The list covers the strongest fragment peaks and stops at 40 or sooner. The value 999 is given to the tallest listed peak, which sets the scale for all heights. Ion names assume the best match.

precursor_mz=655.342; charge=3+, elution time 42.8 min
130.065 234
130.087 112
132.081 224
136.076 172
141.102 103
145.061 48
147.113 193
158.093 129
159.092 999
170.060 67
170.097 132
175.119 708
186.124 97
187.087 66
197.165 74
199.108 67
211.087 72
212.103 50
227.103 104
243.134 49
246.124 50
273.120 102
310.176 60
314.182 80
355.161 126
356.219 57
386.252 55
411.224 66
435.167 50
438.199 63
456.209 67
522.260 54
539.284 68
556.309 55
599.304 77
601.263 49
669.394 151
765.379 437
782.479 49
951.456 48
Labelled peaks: y1 (147.11); y2 (310.18); y3 (411.22); y4 (539.28); y6 (765.38); y7 (951.46); b1 (186.12); b2 (314.18); b4 (556.31); b5 (669.39); b6 (782.48); y1-NH3 (130.09); y4-NH3 (522.26); SG internal (145.06); PE-CO internal (199.11); PE internal (227.10); IE internal (243.13); PEQ internal (355.16); IEI internal (356.22); PEQT internal (456.21); imm(Y) (136.08); imm(W) (159.09)
First choice: [+57.0215]-KQIEILSGSWPEQTYK (80%); or K[+57.0215]QIEILSGSWPEQTYK (10%)
Source protein: Complement factor H (CFH, F7E3H8)
Position in protein: 36-51
Species: Equus caballus
Precursor neutral mass: 1963.004 Da

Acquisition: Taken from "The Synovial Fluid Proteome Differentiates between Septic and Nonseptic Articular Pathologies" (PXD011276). The biological material was derived from Equus caballus. Digestion of the proteins employed trypsin. Instrument: Q Exactive.